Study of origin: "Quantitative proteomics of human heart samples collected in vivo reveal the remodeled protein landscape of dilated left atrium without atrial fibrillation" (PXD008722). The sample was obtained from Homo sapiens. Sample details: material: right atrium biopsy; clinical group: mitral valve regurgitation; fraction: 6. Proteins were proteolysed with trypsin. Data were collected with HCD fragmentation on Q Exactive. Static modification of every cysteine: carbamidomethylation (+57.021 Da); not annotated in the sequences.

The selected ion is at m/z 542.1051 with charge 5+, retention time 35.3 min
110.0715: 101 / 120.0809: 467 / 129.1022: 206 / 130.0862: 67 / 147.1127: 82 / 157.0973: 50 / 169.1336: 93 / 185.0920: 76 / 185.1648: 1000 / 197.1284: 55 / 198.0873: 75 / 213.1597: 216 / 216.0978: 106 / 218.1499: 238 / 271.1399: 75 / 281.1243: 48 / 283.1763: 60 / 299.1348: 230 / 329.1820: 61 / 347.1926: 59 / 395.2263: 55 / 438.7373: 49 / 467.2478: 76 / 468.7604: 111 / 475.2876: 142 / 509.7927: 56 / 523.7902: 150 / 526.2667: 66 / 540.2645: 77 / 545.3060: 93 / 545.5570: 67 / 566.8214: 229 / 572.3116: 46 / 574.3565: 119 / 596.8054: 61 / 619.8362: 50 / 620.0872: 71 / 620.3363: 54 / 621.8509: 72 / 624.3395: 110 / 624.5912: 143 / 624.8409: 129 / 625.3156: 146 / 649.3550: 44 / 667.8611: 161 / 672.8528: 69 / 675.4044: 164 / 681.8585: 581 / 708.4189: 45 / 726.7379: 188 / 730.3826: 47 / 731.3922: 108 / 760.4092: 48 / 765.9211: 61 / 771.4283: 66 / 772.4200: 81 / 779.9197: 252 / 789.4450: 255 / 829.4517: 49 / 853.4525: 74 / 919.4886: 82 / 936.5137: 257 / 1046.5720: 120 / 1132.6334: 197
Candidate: LVGGTTPGKGGQTHLGLPVFNTVKEAK
Match confidence: 0.99
Precursor mass error: +1.0 ppm
Intensity explained: 59%
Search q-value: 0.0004
From protein: Succinate--CoA ligase [ADP/GDP-forming] subunit alpha, mitochondrial (SUCLG1, P53597)
Protein positions: 82-108
Taxon: Homo sapiens
Observed mass: 2705.489 Da
Interpreted peaks: 110.07 = imm(H); 120.08 = imm(F); 129.10 = y1-H2O; 130.09 = y1-NH3; 147.11 = y1; 157.10 = int VG; 169.13 = int PV-CO; 185.16 = a2; 197.13 = int PV; 198.09 = int NT-H2O; 213.16 = b2; 216.10 = int NT; 218.15 = y2; 283.18 = int PGK; 329.18 = y3-H2O; 347.19 = y3; 395.23 = y7²⁺; 468.76 = y8²⁺; 475.29 = y4; 566.82 = y10²⁺; 574.36 = y5; 675.40 = y6; 708.42 = y13²⁺; 726.74 = y21³⁺; 731.39 = b16²⁺; 771.43 = y7-H2O; 772.42 = y7-NH3; 789.45 = y7; 919.49 = y8-NH3; 936.51 = y8; 1132.63 = y10